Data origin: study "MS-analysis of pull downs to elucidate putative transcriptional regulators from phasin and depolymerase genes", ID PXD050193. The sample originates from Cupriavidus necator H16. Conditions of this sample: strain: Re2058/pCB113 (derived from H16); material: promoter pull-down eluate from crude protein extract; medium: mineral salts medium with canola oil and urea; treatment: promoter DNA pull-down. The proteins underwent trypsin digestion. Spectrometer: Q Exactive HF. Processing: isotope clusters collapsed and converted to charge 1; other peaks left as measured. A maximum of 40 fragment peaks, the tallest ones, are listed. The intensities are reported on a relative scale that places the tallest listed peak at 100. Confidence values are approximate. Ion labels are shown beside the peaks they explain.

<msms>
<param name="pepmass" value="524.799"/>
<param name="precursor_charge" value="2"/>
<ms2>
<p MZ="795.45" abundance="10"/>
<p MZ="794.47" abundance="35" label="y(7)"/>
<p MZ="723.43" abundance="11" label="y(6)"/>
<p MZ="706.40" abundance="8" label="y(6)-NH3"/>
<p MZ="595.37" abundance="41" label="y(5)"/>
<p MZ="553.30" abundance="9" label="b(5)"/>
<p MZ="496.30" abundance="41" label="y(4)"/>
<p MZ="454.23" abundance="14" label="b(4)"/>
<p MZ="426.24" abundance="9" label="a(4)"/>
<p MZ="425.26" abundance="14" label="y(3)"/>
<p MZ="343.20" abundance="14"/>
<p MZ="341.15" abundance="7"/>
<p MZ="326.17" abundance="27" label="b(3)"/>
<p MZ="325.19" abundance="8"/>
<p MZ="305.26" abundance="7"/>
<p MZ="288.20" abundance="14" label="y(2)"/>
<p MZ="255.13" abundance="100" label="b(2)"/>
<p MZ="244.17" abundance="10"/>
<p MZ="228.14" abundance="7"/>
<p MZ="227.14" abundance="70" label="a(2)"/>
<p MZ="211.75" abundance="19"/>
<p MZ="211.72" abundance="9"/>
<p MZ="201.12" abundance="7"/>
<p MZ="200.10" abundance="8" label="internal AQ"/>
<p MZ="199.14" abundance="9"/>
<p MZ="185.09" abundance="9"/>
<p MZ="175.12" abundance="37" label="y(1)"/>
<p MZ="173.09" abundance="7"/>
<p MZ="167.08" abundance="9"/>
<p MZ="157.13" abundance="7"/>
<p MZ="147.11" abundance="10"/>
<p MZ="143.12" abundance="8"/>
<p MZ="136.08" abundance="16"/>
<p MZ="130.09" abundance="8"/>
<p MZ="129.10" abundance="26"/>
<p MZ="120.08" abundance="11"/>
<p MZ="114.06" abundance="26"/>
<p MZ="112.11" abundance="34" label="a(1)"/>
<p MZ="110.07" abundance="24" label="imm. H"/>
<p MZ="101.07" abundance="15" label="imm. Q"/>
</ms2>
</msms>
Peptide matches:
  [Delta:H(2)C(2)]-LDAQVAHLR, 0.90
Mods: an acetaldehyde adduct on the N-terminus | Theoretical neutral mass: 1047.5825 Da | Cleavages seen: 7 of 8 | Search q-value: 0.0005 | Species: Cupriavidus necator